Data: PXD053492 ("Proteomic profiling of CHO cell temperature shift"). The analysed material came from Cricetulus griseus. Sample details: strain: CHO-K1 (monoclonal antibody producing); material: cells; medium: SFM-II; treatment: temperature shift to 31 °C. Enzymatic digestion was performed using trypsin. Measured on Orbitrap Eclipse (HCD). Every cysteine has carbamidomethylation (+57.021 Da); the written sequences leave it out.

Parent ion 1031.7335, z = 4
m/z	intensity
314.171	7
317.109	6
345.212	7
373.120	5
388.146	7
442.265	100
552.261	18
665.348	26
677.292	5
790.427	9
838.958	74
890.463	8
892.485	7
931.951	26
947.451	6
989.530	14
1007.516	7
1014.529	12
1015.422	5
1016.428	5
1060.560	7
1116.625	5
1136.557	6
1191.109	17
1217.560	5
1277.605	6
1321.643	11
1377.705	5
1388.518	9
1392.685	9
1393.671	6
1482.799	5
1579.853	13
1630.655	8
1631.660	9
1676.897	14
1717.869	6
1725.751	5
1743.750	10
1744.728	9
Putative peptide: GQEEGGGWDVEEDLELPPELDIPAGVAGGAEDGFFVPPTK
Conf.: 0.90
Mods: none; Calculated mass: 4122.9222 Da; Precursor mass error: -4.2 ppm; Matched intensity: 46%; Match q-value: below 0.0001; Precursor neutral mass: 4122.905 Da; Order not shown by the fragments: G1-V10, E11-D13, L14-E15, P17-V26, G28-A30, G33-V36, P38-K40
Identified fragments:
314.171	7	n/a
317.109	6	n/a
345.212	7	y3
373.120	5	n/a
388.146	7	n/a
442.265	100	y4
552.261	18	n/a
665.348	26	internal-PPELDI
677.292	5	n/a
790.427	9	n/a
838.958	74	n/a
890.463	8	n/a
892.485	7	y8
931.951	26	n/a
947.451	6	n/a
989.530	14	n/a
1007.516	7	y9
1014.529	12	n/a
1015.422	5	b10
1016.428	5	b10+i
1060.560	7	n/a
1116.625	5	n/a
1136.557	6	y10
1191.109	17	y24²⁺
1217.560	5	n/a
1277.605	6	n/a
1321.643	11	y13
1377.705	5	n/a
1388.518	9	b13
1392.685	9	y14
1393.671	6	n/a
1482.799	5	n/a
1579.853	13	n/a
1630.655	8	b15
1631.660	9	b15+i
1676.897	14	n/a
1717.869	6	n/a
1725.751	5	b16-H2O
1743.750	10	b16
1744.728	9	n/a